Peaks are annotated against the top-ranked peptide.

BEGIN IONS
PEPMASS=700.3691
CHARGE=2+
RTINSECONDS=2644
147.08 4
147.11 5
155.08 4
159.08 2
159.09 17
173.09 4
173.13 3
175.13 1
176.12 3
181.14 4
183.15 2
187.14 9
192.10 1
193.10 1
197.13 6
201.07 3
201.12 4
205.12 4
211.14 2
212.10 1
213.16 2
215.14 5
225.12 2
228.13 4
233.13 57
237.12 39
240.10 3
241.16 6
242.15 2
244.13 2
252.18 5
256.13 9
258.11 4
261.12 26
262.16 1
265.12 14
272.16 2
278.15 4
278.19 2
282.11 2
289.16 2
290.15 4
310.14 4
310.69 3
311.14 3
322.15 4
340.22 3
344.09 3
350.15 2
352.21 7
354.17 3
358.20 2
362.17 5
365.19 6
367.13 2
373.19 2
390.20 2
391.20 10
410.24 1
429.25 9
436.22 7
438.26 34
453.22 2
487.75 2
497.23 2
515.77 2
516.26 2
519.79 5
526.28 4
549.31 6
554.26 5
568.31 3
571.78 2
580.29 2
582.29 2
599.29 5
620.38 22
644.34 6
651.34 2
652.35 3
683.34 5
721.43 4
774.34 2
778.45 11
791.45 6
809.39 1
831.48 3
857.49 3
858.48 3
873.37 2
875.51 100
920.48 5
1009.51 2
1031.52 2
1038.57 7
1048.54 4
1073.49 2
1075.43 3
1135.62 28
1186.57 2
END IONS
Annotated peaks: 181.14 -> y1; 410.24 -> y3; 620.38 -> y5; 721.43 -> y6; 778.45 -> y7; 875.51 -> y8; 438.26 -> y8²⁺; 1038.57 -> y9; 519.79 -> y9²⁺; 1135.62 -> y10; 568.31 -> y10²⁺; 265.12 -> b2; 362.17 -> b3; 352.21 -> y6-H2O²⁺; 857.49 -> y8-H2O; 858.48 -> y8-NH3; 429.25 -> y8-H2O²⁺; 237.12 -> a2; 155.08 -> PG internal; 159.08 -> GT internal; 183.15 -> PI-CO internal; 187.14 -> IT-CO internal; 197.13 -> IT-H2O internal; 211.14 -> PI internal; 215.14 -> IT internal; 233.13 -> YP-CO internal; 256.13 -> PGT internal; 261.12 -> YP internal
Assignment: TYPYPGTPITQR[+6.0201]
Probability: 0.99
Mods: a heavy SILAC label on R12; Monoisotopic mass: 1398.7239 Da; Explained intensity: 64%

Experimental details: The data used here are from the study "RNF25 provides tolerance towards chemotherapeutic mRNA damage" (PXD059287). The sample was prepared from Homo sapiens. Sample conditions: strain: HAP1; material: cells; dose: 5 µM; time: 4 hours; extract: diGly (ubiquitin remnant) peptide enrichment. The peptides come from proteins digested with trypsin. The mass spectrometer used was Q Exactive Plus, with HCD as the fragmentation method.